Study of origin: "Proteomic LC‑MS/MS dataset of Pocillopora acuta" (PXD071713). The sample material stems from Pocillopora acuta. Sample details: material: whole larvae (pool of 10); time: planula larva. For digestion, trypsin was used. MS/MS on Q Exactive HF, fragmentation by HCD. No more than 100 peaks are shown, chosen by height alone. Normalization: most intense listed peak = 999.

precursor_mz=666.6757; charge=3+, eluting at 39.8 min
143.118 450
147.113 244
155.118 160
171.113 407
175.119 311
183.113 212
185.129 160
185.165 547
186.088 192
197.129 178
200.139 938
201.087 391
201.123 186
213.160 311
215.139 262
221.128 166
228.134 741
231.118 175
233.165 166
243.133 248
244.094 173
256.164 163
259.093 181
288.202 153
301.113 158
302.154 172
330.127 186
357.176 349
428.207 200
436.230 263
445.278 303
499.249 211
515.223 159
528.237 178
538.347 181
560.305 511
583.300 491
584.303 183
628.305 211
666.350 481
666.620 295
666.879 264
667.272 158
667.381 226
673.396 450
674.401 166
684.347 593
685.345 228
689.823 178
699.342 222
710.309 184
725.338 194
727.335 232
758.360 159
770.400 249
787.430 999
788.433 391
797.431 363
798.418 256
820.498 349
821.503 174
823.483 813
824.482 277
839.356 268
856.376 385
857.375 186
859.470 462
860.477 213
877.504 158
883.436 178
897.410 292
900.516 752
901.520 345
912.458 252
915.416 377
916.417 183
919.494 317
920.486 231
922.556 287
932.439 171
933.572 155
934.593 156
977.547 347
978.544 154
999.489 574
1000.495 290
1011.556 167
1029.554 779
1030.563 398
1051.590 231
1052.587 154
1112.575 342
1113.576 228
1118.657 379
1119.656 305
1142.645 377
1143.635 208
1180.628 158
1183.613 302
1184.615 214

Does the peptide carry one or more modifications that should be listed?
No reportable modification.

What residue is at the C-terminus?
Lysine, K.

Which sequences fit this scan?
{"NLEAANNELEINLDNALK": 0.99}

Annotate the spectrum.
147.113 is y(1), 445.278 is y(4), 560.305 is y(5), 673.396 is y(6), 787.430 is y(7), 900.516 is y(8), 1029.554 is y(9), 1142.645 is y(10), 228.134 is b(2), 357.176 is b(3), 428.207 is b(4), 499.249 is b(5), 727.335 is b(7), 856.376 is b(8), 770.400 is y(7)-NH3, 1011.556 is y(9)-H2O, 710.309 is b(7)-NH3, 839.356 is b(8)-NH3, 200.139 is a(2), 699.342 is a(7), 301.113 is internal-DNA, 674.401 is y(6) isotope, 788.433 is y(7) isotope, 857.375 is b(8) isotope, 901.520 is y(8) isotope, 1030.563 is y(9) isotope